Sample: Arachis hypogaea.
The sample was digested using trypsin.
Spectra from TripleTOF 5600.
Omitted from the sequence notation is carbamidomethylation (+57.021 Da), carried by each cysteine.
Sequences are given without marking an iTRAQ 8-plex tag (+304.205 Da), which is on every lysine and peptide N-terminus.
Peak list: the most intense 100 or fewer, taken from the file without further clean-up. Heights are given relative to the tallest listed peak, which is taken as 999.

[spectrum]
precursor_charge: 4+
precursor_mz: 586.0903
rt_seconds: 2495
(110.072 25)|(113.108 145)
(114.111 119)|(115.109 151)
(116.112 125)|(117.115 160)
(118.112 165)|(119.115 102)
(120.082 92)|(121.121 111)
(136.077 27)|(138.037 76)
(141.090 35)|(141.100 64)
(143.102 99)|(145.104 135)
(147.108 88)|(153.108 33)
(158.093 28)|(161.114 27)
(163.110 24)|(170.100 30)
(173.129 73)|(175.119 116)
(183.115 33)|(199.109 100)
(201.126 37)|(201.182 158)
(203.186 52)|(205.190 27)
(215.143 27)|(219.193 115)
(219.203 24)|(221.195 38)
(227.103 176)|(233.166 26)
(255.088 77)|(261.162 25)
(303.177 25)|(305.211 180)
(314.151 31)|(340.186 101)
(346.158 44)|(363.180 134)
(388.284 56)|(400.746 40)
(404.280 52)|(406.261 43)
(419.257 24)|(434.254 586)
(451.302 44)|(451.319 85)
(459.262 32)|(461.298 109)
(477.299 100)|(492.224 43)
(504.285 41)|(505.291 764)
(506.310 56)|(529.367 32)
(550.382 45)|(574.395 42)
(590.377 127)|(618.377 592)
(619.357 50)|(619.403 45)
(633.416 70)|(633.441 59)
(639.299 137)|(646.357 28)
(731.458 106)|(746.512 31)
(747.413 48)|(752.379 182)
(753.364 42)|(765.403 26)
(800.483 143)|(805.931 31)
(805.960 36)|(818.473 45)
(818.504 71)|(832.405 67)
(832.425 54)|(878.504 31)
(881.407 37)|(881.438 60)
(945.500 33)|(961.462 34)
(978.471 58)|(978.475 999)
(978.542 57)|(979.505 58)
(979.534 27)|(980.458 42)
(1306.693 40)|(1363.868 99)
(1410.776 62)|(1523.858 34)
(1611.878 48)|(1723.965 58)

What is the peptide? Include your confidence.
1) EAIISLKPELFEGMR: very strong, 99%

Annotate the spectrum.
175.119 (y1+); 363.180 (y3+); 492.224 (y4+); 639.299 (y5+); 752.379 (y6+); 881.407 (y7+); 978.471 (y8+); 1410.776 (y9+); 1523.858 (y10+); 805.960 (y11++); 1723.965 (y12+); 434.254 (b1+); 505.291 (b2+); 618.377 (b3+); 731.458 (b4+); 818.504 (b5+); 1363.868 (b7+); 158.093 (y1-NH3+); 346.158 (y3-NH3+); 961.462 (y8-NH3+); 800.483 (b5-H2O+); 406.261 (a1+); 477.299 (a2+); 590.377 (a3+); 173.129 (internal IS-CO); 183.115 (internal IS-H2O); 199.109 (internal PE-CO); 201.126 (internal IS); 227.103 (internal PE); 233.166 (internal LF-CO); 261.162 (internal LF); 340.186 (internal PEL); 746.512 (internal ISLK); 305.211 (intact tag); 113.108 (reporter); 114.111 (reporter); 115.109 (reporter); 116.112 (reporter); 117.115 (reporter); 118.112 (reporter); 119.115 (reporter); 121.121 (reporter)